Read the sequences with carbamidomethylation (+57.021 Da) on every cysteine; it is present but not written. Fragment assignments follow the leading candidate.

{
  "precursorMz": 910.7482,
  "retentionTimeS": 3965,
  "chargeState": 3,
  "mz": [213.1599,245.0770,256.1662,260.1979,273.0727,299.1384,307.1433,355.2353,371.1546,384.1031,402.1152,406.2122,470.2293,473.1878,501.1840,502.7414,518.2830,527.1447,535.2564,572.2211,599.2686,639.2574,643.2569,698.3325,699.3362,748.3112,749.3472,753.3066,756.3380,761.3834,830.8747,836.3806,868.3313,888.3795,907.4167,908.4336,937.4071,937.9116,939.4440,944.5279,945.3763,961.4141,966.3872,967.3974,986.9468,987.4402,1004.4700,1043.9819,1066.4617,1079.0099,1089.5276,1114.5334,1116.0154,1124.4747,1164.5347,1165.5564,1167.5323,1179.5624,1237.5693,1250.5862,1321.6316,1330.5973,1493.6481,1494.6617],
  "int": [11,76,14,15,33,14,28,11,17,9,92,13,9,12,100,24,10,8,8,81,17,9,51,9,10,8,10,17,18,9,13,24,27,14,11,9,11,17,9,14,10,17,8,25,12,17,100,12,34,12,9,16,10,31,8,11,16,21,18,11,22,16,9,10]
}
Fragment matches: 307.1433 -> y2; 406.2122 -> y3; 535.2564 -> y4; 749.3472 -> y6; 836.3806 -> y7; 907.4167 -> y8; 1004.4700 -> y9; 502.7414 -> y9^2; 1167.5323 -> y10; 1330.5973 -> y11; 1493.6481 -> y12; 213.1599 -> b2; 961.4141 -> b8; 1124.4747 -> b9; 1237.5693 -> b10; 987.4402 -> y9-NH3; 371.1546 -> int. PASD; 599.2686 -> int. PASDVE; 1494.6617 -> y12 isotope
Call: IVDEMCVNYIYYYPASDVEVCK
How sure: near certain
Modified residues: only the fixed ones
Molecular formula: C122H180N26O39S3
Monoisotopic mass: 2729.2063 Da
Precursor mass error: +6.0 ppm
Explained intensity: 29%
Residues whose order the peaks leave open: I1-V2, D3-N8, D17-V18, C21-K22

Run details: Digestion was done with trypsin. Fragmented by HCD.